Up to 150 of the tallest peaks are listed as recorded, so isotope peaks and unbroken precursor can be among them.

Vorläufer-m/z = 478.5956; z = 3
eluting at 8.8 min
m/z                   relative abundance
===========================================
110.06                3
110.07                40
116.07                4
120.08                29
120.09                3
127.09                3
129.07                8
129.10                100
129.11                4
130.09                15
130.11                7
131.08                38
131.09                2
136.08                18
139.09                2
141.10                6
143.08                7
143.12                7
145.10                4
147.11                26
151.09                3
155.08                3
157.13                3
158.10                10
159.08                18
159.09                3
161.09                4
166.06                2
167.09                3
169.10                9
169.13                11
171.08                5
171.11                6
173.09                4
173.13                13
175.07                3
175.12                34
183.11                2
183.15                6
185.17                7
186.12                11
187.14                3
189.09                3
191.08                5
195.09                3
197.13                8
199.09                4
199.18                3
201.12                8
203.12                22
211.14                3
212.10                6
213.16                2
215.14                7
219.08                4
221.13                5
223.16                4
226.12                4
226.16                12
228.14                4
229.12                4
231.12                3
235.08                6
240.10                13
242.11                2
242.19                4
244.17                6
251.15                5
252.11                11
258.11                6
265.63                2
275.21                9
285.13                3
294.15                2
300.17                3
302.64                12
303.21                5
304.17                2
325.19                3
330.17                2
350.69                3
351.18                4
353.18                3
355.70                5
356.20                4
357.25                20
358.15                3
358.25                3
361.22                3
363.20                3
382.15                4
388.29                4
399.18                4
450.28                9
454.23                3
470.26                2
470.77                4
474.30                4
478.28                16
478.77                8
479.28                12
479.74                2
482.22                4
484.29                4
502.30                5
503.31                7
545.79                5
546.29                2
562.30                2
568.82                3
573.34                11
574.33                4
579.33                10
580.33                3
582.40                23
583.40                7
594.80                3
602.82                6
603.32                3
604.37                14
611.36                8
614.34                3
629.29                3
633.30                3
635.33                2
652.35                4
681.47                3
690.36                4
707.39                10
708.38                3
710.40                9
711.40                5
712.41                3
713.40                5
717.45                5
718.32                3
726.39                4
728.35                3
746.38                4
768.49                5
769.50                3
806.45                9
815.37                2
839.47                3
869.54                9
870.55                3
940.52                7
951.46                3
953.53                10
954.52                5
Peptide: SATSSMTSVPKPLK
How sure: firm, 99%
Formula: C61H108N16O21S; Mass error: +3.8 ppm; Bond coverage: 7 of 13; From protein: 26S proteasome non-ATPase regulatory subunit 2 homolog (LOC100837709, I1HX57); Taxon: Brachypodium distachyon; Stretches of unproven order: S1-A2, T3-M6, P10-K11, P12-L13
Matched peaks: 147.11 (y1), 357.25 (y3), 582.40 (y5), 681.47 (y6), 768.49 (y7), 869.54 (y8), 159.08 (b2), 129.10 (y1-H2O), 130.09 (y1-NH3), 242.19 (y2-H2O), 242.11 (b3-H2O), 635.33 (b13-H2O²⁺), 131.08 (a2), 130.11 (y1-H2O 13C), 131.09 (y1-NH3 13C), 358.25 (y3 13C), 583.40 (y5 13C), 769.50 (y7 13C)

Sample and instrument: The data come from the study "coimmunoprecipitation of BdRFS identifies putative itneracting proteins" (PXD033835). Sample origin: Brachypodium distachyon. Experimental condition: material: leaf; health: healthy; extract: co-immunoprecipitation eluate, in-gel trypsin digest. Peptides were produced with trypsin as the protease. Acquisition: HCD on Q Exactive HF.